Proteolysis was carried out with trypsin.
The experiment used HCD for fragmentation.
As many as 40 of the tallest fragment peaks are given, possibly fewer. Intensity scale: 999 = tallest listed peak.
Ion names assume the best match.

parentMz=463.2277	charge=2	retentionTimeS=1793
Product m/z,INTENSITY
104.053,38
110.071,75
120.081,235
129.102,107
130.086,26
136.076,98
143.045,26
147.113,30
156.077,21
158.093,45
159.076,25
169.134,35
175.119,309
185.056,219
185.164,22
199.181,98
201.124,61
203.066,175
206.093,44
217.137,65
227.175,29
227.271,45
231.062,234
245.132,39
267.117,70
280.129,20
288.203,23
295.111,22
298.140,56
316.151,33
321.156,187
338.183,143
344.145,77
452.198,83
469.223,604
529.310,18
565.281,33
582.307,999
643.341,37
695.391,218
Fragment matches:
175.119,y1 +R
338.183,y2 +Y
469.223,y3 +M
582.307,y4 +I
695.391,y5 +I
231.062,b2 +DD
344.145,b3 +I
158.093,y1-NH3
321.156,y2-NH3
452.198,y3-NH3
565.281,y4-NH3
203.066,a2
316.151,a3
199.181,internal II-CO
217.137,internal IM-CO
227.175,internal II
245.132,internal IM
267.117,internal MY-CO
295.111,internal MY
104.053,imm. M
136.076,imm. Y
Candidate peptides:
  DDIIMYR 0.99
Modifications: none; Molecular formula: C40H64N10O13S; Monoisotopic mass: 924.4375 Da; Mass error: +3.6 ppm; Explained intensity: 76%; Bond coverage: 5 of 6; Observed mass: 924.441 Da